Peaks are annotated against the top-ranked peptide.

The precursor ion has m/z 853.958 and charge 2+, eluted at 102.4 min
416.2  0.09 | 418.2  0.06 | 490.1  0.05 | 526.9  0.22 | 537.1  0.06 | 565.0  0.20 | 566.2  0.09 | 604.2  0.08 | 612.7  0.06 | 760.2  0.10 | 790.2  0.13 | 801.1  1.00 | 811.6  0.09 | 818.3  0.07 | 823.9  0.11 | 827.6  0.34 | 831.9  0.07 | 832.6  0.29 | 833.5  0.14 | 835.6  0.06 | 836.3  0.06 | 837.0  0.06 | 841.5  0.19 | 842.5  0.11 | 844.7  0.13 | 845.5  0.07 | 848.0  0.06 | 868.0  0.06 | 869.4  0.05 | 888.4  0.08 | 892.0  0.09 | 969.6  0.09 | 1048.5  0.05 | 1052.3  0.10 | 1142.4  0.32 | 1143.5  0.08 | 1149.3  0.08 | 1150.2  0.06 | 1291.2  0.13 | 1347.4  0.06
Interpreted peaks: 416.2 is y_3 +IQR; 1142.4 is y_10; 418.2 is b_2 +[+229.1629]-MG; 565.0 is b_3 +F; 1048.5 is b_8; 1291.2 is b_10 +QD; 537.1 is a_3; 844.7 is prec-H2O(2+); 566.2 is b_3 isotope; 1143.5 is y_10 isotope
Potential peptides:
  [+229.1629]-MGFPATTLQDIQR: 90%
Modifications: a TMT 6/10/11-plex tag on the N-terminus
Calculated monoisotopic mass: 1705.9024 Da
Explained intensity: 23%
Backbone bonds with an ion: 4 of 12
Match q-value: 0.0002
Protein match: Conserved oligomeric Golgi complex subunit 4 (Cog4, Q8R1U1)
Position in protein: 499-511
Measured neutral mass: 1705.901 Da

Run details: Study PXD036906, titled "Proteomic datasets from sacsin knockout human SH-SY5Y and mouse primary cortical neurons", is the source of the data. The biological material was derived from Mus musculus. Proteins were digested with trypsin. Fragmented using CID. Expect fragment mass errors of up to 0.5 m/z.